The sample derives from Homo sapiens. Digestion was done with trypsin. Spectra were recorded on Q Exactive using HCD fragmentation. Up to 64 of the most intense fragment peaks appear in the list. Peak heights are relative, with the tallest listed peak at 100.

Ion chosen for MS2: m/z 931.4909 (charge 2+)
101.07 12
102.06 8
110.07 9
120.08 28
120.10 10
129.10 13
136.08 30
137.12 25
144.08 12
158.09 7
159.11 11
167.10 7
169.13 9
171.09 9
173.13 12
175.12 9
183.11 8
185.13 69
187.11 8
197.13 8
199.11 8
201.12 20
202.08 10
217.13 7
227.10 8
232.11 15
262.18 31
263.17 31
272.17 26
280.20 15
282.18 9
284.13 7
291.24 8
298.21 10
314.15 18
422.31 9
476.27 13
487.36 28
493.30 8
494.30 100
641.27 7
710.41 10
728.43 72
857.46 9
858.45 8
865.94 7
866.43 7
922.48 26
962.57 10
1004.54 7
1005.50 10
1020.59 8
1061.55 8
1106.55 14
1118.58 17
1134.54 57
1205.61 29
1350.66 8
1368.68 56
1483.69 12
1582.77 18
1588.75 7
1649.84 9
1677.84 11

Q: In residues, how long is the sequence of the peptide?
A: Length: 16 residues.

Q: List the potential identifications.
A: LR(+10)VDYSGGFEPFSVLR(+10) (confidence 99%)

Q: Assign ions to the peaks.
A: y1 185.13; y2 298.21; y6 728.43; y7 857.46; y8 1004.54; y9 1061.55; y10 1118.58; y11 1205.61; y12 1368.68; y13 1483.69; y14 1582.77; b2 280.20; b4 494.30; b9 1005.50; b10 1134.54; b15 1677.84; y6-H2O 710.41; y12-H2O 1350.66; y15-H2O^2 865.94; y15-NH3^2 866.43; b2-NH3 263.17; a10 1106.55; a15 1649.84; precursor-H2O^2 922.48; internal SV-CO 159.11; internal SV 187.11; internal EP-CO 199.11; internal SGG 202.08; internal EP 227.10; imm. E 102.06; imm. F 120.08; imm. Y 136.08